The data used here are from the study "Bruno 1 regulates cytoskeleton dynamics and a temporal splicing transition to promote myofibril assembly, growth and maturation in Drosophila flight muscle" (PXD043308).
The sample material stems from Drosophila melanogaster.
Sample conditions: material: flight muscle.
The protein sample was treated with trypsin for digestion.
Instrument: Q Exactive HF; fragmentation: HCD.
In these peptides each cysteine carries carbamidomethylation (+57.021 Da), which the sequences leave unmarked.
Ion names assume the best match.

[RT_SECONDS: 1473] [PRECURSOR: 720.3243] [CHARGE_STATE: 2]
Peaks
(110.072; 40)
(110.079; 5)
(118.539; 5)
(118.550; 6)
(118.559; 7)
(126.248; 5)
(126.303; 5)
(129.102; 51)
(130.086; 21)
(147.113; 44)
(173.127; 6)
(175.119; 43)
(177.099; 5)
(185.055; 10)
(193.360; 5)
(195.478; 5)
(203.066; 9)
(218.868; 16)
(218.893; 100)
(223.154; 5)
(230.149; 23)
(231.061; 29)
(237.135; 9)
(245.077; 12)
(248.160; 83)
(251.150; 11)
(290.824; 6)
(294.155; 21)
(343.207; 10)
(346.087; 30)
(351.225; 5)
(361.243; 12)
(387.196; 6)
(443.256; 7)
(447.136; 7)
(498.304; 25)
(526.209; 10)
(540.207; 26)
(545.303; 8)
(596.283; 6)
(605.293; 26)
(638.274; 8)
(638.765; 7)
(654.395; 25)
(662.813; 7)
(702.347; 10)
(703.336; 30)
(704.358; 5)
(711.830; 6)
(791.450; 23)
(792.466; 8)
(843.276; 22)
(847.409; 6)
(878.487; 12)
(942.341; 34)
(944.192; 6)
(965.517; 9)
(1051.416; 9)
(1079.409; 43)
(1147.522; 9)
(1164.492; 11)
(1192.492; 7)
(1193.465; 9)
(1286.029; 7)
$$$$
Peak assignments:
147.113  y1
248.160  y2
361.243  y3
498.304  y4
654.395  y6
791.450  y7
878.487  y8
965.517  y9
605.293  y11^2+
662.813  y12^2+
231.061  b2
346.087  b3
843.276  b8
942.341  b9
1079.409  b10
540.207  b10^2+
1192.492  b11
129.102  y1-H2O
130.086  y1-NH3
230.149  y2-H2O
596.283  y11-H2O^2+
638.274  b12-H2O^2+
203.066  a2
1051.416  a10
1164.492  a11
223.154  int. HI-CO
237.135  int. VH
245.077  int. DE
251.150  int. HI
294.155  int. HGV
447.136  int. DDES
110.072  immonium H
Leading candidate: DDDESSHGVHITK [very strong]
Elemental formula: C58H90N18O25 | Share of listed intensity explained: 65% | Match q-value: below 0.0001 | Observed mass: 1438.634 Da